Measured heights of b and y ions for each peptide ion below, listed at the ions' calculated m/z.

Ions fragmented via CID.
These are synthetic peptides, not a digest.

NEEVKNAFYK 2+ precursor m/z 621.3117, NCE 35
1) 244.0928 ... 41% <b2>
2) 310.1761 ... 32% <y2>
3) 373.1354 ... 62% <b3>
4) 457.2445 ... 24% <y3>
5) 472.2038 ... 26% <b4>
6) 499.7689 ... 26% <y8(2+)>
7) 528.2817 ... 18% <y4>
8) 564.2902 ... 35% <y9(2+)>
9) 642.3246 ... 71% <y5>
10) 714.3417 ... 6% <b6>
11) 770.4196 ... 100% <y6>
12) 785.3788 ... 12% <b7>
13) 869.4880 ... 88% <y7>
14) 932.4472 ... 32% <b8>
15) 998.5306 ... 65% <y8>
16) 1095.5105 ... 29% <b9>

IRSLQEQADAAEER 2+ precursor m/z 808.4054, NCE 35
1) 270.1924 ... 2% <b2>
2) 304.1616 ... 19% <y2>
3) 433.2041 ... 1% <y3>
4) 504.2412 ... 2% <y4>
5) 575.2784 ... 76% <y5>
6) 598.3671 ... 4% <b5>
7) 690.3053 ... 4% <y6>
8) 727.4097 ... 12% <b6>
9) 751.8633 ... 1% <y13(2+)>
10) 761.3424 ... 6% <y7>
11) 855.4683 ... 3% <b7>
12) 889.4010 ... 12% <y8>
13) 926.5054 ... 5% <b8>
14) 1018.4436 ... 7% <y9>
15) 1041.5323 ... 100% <b9>
16) 1112.5695 ... 6% <b10>
17) 1146.5022 ... 4% <y10>
18) 1183.6066 ... 6% <b11>
19) 1259.5862 ... 3% <y11>
20) 1312.6492 ... 33% <b12>
21) 1346.6183 ... 10% <y12>
22) 1441.6918 ... 13% <b13>

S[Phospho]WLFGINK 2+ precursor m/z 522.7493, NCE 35
1) 261.1557 ... 28% <y2>
2) 354.0850 ... 16% <b2>
3) 374.2398 ... 6% <y3>
4) 431.2613 ... 68% <y4>
5) 439.2502 ... 13% <y7(2+)>
6) 467.1690 ... 94% <b3>
7) 578.3297 ... 100% <y5>
8) 614.2374 ... 27% <b4>
9) 671.2589 ... 2% <b5>
10) 691.4138 ... 37% <y6>
11) 784.3430 ... 17% <b6>
12) 877.4930 ... 2% <y7>
13) 898.3859 ... 4% <b7>